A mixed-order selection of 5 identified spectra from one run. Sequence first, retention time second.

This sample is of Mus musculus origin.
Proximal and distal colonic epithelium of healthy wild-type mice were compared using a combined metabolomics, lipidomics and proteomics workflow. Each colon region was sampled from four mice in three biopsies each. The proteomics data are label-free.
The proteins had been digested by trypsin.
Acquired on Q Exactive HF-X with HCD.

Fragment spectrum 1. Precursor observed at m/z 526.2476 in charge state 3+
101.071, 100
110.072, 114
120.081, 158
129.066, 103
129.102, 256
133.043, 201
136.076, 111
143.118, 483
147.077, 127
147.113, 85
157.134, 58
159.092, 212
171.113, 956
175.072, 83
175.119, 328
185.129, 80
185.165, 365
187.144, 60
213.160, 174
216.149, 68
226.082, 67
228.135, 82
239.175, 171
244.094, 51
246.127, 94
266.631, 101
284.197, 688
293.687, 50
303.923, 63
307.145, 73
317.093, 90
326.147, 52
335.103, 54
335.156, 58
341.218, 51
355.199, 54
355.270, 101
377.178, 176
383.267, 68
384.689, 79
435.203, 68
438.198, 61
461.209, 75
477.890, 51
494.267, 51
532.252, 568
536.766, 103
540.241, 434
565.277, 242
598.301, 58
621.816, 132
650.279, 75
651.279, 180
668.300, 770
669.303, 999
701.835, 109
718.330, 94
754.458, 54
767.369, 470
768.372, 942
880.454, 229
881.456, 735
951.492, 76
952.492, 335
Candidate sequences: {"SSC[Carbamidomethyl]LGPEKWPGAC[Carbamidomethyl]K": "99%"}
Annotated peaks:
y1-H2O 129.102
imm. C(cam) 133.043
a2 147.077
y1 147.113
imm. W 159.092
b2 175.072
y5++ 266.631
y2 307.145
b3-H2O 317.093
b3 335.103
y4 435.203
y5 532.252
y9++ 536.766
y10++ 565.277
y11++ 621.816
y12++ 701.835
y6 718.330
Elution time: 52.3 minutes

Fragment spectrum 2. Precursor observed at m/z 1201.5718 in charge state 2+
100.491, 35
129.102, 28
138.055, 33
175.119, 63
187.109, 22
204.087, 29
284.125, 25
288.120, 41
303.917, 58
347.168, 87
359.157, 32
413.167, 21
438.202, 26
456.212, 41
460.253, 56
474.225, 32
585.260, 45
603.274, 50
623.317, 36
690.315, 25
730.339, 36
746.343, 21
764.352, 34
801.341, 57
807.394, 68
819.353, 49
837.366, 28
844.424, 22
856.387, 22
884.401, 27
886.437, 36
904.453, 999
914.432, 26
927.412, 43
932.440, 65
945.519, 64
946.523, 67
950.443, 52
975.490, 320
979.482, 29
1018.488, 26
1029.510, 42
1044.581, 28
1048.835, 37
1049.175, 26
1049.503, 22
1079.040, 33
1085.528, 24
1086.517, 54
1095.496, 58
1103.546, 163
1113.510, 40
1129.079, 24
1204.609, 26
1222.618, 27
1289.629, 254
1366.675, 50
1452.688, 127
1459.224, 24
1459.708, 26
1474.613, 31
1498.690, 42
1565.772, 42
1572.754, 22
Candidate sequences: {"SVADTFSELYWQAPPSYLGDR": "99%"}
Annotated peaks:
y1 175.119
b2 187.109
int ADT 288.120
y3 347.168
b5-H2O 456.212
y4 460.253
b5 474.225
b6-H2O 603.274
y5 623.317
b7-H2O 690.315
y7 807.394
b8-H2O 819.353
b8 837.366
y8-H2O 886.437
y8 904.453
b9-H2O 932.440
b9 950.443
y9 975.490
y10-H2O 1085.528
y10-NH3 1086.517
b10-H2O 1095.496
y10 1103.546
b10 1113.510
y11 1289.629
y12 1452.688
b13 1498.690
y13 1565.772
Elution time: 105.4 minutes

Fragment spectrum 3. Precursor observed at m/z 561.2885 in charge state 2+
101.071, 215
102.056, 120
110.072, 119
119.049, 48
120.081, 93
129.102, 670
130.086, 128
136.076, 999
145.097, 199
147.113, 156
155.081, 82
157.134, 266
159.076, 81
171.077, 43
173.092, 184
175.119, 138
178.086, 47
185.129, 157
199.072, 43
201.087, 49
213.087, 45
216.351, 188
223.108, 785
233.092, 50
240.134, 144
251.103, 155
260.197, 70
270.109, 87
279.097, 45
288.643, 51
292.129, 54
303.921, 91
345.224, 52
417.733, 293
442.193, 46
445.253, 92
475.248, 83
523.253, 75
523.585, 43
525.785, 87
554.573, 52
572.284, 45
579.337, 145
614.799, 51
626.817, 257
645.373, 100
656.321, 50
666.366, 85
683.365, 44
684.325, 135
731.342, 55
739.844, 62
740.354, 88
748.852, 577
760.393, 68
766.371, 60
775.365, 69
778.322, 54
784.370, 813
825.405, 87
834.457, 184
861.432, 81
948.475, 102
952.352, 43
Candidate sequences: {"ATDPASPHIGR": "99%"}
Annotated peaks:
imm. H 110.072
a2 145.097
b2-H2O 155.081
b2 173.092
y1 175.119
b3-H2O 270.109
y3 345.224
y8++ 417.733
y9++ 475.248
y5 579.337
y6 666.366
y8 834.457
Elution time: 33.8 minutes

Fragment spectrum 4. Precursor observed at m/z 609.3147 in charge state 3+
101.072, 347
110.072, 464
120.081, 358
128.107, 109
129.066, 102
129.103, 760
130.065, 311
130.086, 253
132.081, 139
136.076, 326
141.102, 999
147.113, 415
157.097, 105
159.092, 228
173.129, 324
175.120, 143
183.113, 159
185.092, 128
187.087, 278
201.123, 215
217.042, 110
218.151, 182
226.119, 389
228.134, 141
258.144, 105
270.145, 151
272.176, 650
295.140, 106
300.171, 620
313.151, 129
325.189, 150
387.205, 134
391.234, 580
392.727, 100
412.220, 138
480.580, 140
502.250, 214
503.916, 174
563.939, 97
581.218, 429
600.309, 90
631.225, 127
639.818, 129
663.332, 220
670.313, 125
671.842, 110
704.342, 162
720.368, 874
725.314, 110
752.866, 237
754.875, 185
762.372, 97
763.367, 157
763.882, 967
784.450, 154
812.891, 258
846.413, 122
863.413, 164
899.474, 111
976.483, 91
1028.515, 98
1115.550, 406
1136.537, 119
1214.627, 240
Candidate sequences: {"LWSPQVSEDGKAHPFK": "99%"}
Annotated peaks:
imm. Q 101.072
imm. H 110.072
imm. F 120.081
y1-H2O 129.103
y1-NH3 130.086
y1 147.113
int SP-CO 157.097
imm. W 159.092
int SP 185.092
int PQ 226.119
int QV 228.134
a2 272.176
int SPQ-H2O 295.140
b2 300.171
int SPQ 313.151
int PQV 325.189
b3 387.205
y3 391.234
y7++ 392.727
int SPQV 412.220
y13+++ 480.580
y12-NH3++ 663.332
y12++ 671.842
y13++ 720.368
y14-H2O++ 754.875
y14++ 763.882
y7 784.450
y8 899.474
y9 1028.515
y10 1115.550
y11 1214.627
Elution time: 58.7 minutes

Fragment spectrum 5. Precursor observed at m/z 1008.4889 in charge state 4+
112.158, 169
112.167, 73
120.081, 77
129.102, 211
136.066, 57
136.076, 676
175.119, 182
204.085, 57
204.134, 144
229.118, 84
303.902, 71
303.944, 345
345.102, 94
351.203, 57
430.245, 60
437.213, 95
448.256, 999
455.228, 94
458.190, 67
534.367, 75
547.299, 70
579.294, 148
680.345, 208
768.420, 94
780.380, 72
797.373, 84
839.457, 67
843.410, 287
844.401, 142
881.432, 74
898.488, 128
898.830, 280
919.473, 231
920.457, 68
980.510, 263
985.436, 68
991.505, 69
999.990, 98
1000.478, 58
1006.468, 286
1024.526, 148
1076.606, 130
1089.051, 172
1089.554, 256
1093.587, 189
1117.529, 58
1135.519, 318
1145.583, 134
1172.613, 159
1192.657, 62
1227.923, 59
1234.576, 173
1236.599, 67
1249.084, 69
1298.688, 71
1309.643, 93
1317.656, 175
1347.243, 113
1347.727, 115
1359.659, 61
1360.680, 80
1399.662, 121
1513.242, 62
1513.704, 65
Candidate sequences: {"KYYPDITVIVADDSKEPLEINDDYVEYYTMPFGK": "99%"}
Annotated peaks:
imm. F 120.081
y1-H2O 129.102
imm. Y 136.076
y2 204.134
int DI 229.118
int NDD 345.102
y3 351.203
y4-H2O 430.245
b3-H2O 437.213
y4 448.256
b3 455.228
int INDD 458.190
b9++ 547.299
y5 579.294
y6 680.345
b6 780.380
y7 843.410
b7 881.432
b16++ 919.473
b8 980.510
y8 1006.468
b18++ 1024.526
b19++ 1089.051
b19++ isotope 1089.554
b9 1093.587
y9 1135.519
b20++ 1145.583
b10 1192.657
y10 1234.576
b23++ 1317.656
b26++ 1513.242
Elution time: 109.8 minutes